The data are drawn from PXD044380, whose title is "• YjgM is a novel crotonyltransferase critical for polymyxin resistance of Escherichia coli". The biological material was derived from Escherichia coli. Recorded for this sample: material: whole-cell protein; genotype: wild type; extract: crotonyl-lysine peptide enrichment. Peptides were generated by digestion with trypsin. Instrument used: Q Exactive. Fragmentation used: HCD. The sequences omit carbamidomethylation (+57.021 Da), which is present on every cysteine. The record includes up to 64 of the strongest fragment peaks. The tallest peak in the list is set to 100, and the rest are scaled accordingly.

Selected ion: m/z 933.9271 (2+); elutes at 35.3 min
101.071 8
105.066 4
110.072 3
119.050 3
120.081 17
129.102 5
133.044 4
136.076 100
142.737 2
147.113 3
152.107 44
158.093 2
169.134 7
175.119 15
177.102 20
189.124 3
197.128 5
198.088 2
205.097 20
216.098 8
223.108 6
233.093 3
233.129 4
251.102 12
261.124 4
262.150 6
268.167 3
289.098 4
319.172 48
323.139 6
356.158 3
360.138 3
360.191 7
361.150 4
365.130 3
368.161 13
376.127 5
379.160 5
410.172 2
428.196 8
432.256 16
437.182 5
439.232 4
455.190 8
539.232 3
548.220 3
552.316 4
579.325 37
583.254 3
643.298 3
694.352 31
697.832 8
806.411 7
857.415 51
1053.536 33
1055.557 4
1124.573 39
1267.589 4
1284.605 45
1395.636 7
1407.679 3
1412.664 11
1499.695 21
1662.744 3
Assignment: GFYSQCAK[+68.0262]YDFIGSR (secure, 99%)
Theoretical neutral mass: 1865.8407 Da | Bond coverage: 13 of 14 | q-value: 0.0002 | Order not shown by the fragments: G1-F2
Interpreted peaks:
175.119 y1
262.150 y2
319.172 y3
432.256 y4
579.325 y5
694.352 y6
857.415 y7
1053.536 y8
1124.573 y9
1284.605 y10
1412.664 y11
1499.695 y12
1662.744 y13
205.097 b2
368.161 b3
455.190 b4
583.254 b5
158.093 y1-NH3
1395.636 y11-NH3
697.832 y11-H2O^2
437.182 b4-H2O
177.102 a2
198.088 internal SQ-H2O
216.098 internal SQ
223.108 internal YS-CO
233.093 internal YS-H2O
251.102 internal YS
268.167 internal AK[+68.0262]
289.098 internal QC
360.191 internal K[+68.0262]Y
361.150 internal YSQ-H2O
376.127 internal SQC
379.160 internal YSQ
428.196 internal CAK[+68.0262]
101.071 immonium Q
120.081 immonium F
133.044 immonium C(cam)
136.076 immonium Y